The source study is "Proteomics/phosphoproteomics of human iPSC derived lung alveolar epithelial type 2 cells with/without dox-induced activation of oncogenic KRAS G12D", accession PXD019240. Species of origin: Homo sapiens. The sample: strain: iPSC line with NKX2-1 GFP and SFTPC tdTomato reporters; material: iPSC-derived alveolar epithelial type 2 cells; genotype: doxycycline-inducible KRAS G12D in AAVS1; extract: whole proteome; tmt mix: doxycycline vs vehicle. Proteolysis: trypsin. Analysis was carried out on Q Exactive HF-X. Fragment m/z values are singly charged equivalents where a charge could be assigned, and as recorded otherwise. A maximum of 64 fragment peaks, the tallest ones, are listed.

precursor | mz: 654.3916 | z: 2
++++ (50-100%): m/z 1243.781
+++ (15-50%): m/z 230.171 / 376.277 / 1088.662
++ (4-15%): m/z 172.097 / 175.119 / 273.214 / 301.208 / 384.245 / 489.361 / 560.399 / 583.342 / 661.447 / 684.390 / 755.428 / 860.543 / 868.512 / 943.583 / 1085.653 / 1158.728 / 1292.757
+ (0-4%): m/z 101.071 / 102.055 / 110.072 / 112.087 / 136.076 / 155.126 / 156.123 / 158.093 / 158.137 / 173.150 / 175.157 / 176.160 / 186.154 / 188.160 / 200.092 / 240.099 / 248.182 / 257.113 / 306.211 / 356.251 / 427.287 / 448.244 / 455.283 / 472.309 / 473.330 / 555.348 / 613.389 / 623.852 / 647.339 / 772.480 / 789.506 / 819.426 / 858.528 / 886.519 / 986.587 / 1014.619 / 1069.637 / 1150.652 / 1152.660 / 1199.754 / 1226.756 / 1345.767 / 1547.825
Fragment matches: 376.277: y1, 489.361: y2, 560.399: y3, 661.447: y4, 789.506: y5, 860.543: y6, 301.208: b1, 448.244: b2, 647.339: b4, 819.426: b6, 772.480: y5-NH3, 943.583: y7-CH4SO, 384.245: b2-CH4SO, 455.283: b3-CH4SO, 583.342: b4-CH4SO, 684.390: b5-CH4SO, 755.428: b6-CH4SO, 868.512: b7-CH4SO, 273.214: a1, 101.071: imm Q, 230.171: intact tag
Peptide: [+229.1629]-AM[+15.9949]AQTAIK[+229.1629]
Assignment confidence: 99%
Elemental formula: C51[13C]8H104N12[15N]2O16S | Precursor error: +0.1 ppm | Intensity explained: 41% | Bonds covered: 7 of 7 | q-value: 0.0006 | Protein match: CUGBP Elav-like family member 1 (CELF1, Q92879) | Species: Homo sapiens | Measured neutral mass: 1306.769 Da